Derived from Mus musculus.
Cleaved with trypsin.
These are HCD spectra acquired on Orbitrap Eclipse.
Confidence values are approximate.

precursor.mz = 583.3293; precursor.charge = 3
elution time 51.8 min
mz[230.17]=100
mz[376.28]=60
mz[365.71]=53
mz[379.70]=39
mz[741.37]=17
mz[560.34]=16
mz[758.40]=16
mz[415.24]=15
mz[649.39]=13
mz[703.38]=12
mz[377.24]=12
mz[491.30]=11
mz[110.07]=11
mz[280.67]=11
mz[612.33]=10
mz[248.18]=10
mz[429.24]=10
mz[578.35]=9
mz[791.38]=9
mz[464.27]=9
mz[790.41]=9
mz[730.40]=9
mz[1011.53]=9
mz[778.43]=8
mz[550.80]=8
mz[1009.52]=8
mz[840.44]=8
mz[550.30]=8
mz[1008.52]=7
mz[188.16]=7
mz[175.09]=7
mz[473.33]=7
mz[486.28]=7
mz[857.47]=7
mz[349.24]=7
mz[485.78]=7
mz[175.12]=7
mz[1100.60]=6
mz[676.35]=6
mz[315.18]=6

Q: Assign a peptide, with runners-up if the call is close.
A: {"[TMT6plex]-RENEVLEAW[Oxidation]K[TMT6plex]": "fairly confident, 90%"}

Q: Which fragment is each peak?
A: 376.28 [y1], 578.35 [y2], 649.39 [y3], 778.43 [y4], 315.18 [b3 2+], 758.40 [b4], 379.70 [b4 2+], 857.47 [b5], 429.24 [b5 2+], 485.78 [b6 2+], 550.30 [b7 2+], 560.34 [y2-H2O], 612.33 [b3-NH3], 741.37 [b4-NH3], 840.44 [b5-NH3], 730.40 [a4], 230.17 [intact tag], 486.28 [b6 2+ isotope], 550.80 [b7 2+ isotope]

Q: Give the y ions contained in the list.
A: y1, y2, y3 and y4.

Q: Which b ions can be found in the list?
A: b3, b4, b5, b6 and b7.